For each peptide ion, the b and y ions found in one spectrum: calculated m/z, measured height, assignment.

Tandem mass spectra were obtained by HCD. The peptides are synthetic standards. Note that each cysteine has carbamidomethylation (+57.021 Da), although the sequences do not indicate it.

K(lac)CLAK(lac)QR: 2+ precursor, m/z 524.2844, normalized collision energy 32
175.119 179 y1
303.178 184 y2
344.211 16 y5^2
361.154 3 b2
474.238 3 b3
503.294 234 y3
574.331 568 y4
687.415 999 y5
745.391 2 b5
847.445 4 y6

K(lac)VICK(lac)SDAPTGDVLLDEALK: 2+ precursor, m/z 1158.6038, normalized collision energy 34
147.113 261 y1
260.197 240 y2
300.192 999 b2
331.234 220 y3
413.276 361 b3
460.277 141 y4
575.304 246 y5
688.388 182 y6
801.472 200 y7
900.540 141 y8
1270.689 387 y12

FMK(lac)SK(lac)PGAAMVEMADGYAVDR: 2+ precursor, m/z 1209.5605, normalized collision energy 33
175.119 272 y1
279.116 54 b2
290.146 42 y2
389.214 29 y3
460.251 75 y4
479.232 336 b3
566.264 80 b4
680.336 638 y6
766.380 30 b5
795.363 48 y7
826.874 58 y16^2
866.400 87 y8
926.932 42 y17^2
997.441 135 y9
1126.483 119 y10
1225.552 133 y11
1356.592 114 y12
1427.629 117 y13
1498.667 70 y14
1555.688 98 y15
1652.741 999 y16
1852.857 41 y17
1939.889 65 y18

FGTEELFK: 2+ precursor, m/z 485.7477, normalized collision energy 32
147.113 341 y1
205.097 397 b2
294.181 362 y2
306.145 52 b3
383.703 33 y6^2
407.265 196 y3
412.213 4 y7^2
435.187 9 b4
536.308 180 y4
564.230 22 b5
665.350 229 y5
677.314 45 b6
766.398 429 y6
823.420 999 y7

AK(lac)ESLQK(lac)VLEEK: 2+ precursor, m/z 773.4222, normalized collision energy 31
147.113 493 y1
272.160 999 b2
276.155 448 y2
401.203 321 b3
405.198 389 y3
409.237 96 y6^2
488.235 128 b4
518.282 156 y4
617.350 169 y5
700.369 16 b11^2
737.904 148 y11^2
817.467 217 y6
929.494 72 b7
945.525 61 y7
1028.562 15 b8
1058.609 118 y8
1145.641 300 y9
1270.689 11 b10
1274.684 255 y10
1399.731 28 b11

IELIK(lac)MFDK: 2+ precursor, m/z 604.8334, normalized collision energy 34
147.113 149 y1
243.134 999 b2
262.140 146 y2
356.218 190 b3
370.686 24 y5^2
409.208 452 y3
427.228 49 y6^2
540.249 446 y4
740.365 817 y5
853.449 489 y6
966.533 760 y7
1095.575 330 y8

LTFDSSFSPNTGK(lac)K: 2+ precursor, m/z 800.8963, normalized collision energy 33
147.113 345 y1
215.139 588 b2
347.229 193 y2
404.250 264 y3
505.298 196 y4
619.341 58 y5
716.394 999 y6
803.426 730 y7
950.494 534 y8
1037.526 309 y9
1124.558 450 y10
1239.585 503 y11
1386.654 302 y12

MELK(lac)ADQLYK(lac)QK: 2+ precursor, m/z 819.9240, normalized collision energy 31
147.113 443 y1
261.090 999 b2
275.171 207 y2
374.174 259 b3
440.250 21 y6^2
475.287 452 y3
574.291 235 b4
633.340 62 y9^2
638.351 532 y4
645.328 118 b5
689.882 39 y10^2
751.435 87 y5
760.355 102 b6
879.493 166 y6
888.413 36 b7
994.520 384 y7
1001.497 36 b8
1065.557 842 y8
1265.674 175 y9
1378.758 113 y10
1507.800 7 y11

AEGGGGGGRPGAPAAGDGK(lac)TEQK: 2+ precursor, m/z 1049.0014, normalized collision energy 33
147.113 99 y1
201.087 50 b2
258.108 54 b3
275.171 309 y2
404.214 159 y3
505.262 387 y4
651.320 26 y13^2
696.816 37 b18^2
699.317 471 b9
705.378 64 y5
762.399 616 y6
777.897 18 y15^2
796.874 82 b19^2
806.408 34 y16^2
834.919 37 y17^2
847.398 44 b20^2
853.391 109 b11
863.429 63 y18^2
877.426 65 y7
891.940 69 y19^2
911.919 65 b21^2
920.451 103 y20^2
924.428 572 b12
934.448 157 y8
948.962 440 y21^2
975.949 55 b22^2
1005.485 167 y9
1013.483 65 y22^2
1021.481 61 b13
1076.522 16 y10
1092.518 236 b14
1163.555 263 b15
1173.575 361 y11
1220.577 153 b16
1244.612 38 y12
1301.633 23 y13
1335.604 999 b17
1392.625 222 b18
1398.686 233 y14
1592.741 284 b19
1693.789 145 b20
1822.831 243 b21
1950.890 27 b22

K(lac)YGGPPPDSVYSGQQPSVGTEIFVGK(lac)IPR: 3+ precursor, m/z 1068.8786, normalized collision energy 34
175.119 296 y1
272.172 605 y2
336.671 35 b6^2
364.187 71 b2
385.256 256 y3
421.208 116 b3
478.230 192 b4
486.227 48 b9^2
575.282 151 b5
585.372 142 y4
642.393 762 y5
672.335 123 b6
689.320 40 b13^2
741.462 425 y6
786.443 104 y14^2
817.378 112 b15^2
884.415 82 b8
888.530 755 y7
971.447 125 b9
1001.614 444 y8
1070.515 267 b10
1130.657 312 y9
1231.704 205 y10
1233.579 104 b11
1288.726 998 y11
1377.632 86 b13
1387.794 104 y12
1474.826 146 y13
1505.691 61 b14
1571.879 836 y14
1633.749 999 b15